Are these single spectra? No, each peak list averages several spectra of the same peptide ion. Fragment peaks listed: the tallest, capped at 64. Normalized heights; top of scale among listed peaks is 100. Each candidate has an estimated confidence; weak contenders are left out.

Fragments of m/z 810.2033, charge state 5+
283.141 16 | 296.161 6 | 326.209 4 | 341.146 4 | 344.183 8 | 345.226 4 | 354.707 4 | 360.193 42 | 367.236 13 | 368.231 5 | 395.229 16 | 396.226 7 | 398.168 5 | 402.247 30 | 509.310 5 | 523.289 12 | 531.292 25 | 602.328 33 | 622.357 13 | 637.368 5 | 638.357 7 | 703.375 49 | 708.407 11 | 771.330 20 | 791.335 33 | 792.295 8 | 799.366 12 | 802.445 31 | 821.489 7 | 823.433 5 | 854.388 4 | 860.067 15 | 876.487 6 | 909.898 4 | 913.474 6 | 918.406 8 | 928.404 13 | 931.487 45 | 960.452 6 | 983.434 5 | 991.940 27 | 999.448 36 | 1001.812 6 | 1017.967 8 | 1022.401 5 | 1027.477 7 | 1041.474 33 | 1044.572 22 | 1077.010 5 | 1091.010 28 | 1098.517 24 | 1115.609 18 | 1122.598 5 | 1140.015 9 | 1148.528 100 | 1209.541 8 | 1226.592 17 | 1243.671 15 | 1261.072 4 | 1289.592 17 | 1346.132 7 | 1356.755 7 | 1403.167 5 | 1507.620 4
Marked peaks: y3 at 345.23, y4 at 402.25, y5 at 531.29, y6 at 602.33, y7 at 703.38, y8 at 802.45, y9 at 931.49, y10 at 1044.57, y11 at 1115.61, y12 at 1243.67, y13 at 1356.76, y17^2+ at 876.49, b8 at 1022.40, b13 at 1507.62, b16^2+ at 918.41, b17^2+ at 991.94, b18^2+ at 1041.47, b19^2+ at 1091.01, b20^2+ at 1148.53, b22^2+ at 1261.07, b23^2+ at 1289.59, b23^3+ at 860.07, b24^2+ at 1346.13, b27^3+ at 1001.81, y9-H2O at 913.47, b16-NH3^2+ at 909.90, b17-NH3^2+ at 983.43, b20-NH3^2+ at 1140.02, int PQG at 283.14, int DPQ at 341.15, int PQGI at 396.23, int DPQG at 398.17, int PQGII at 509.31, int PQGIIQ at 637.37
Proposed peptide: NFDNMREDEGLADRATFVVDPQGIIQAIEVTAEGIGR [secure]
Elemental formula: C173H276N50O60S | Matched intensity: 63% | Backbone bonds with an ion: 20 of 36 | Source protein: Alkyl hydroperoxide reductase C (ahpC, P0AE08) | Protein positions: 107-143 | Species: Escherichia coli

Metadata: Species of origin: Escherichia coli. Fragmentation was carried out by HCD.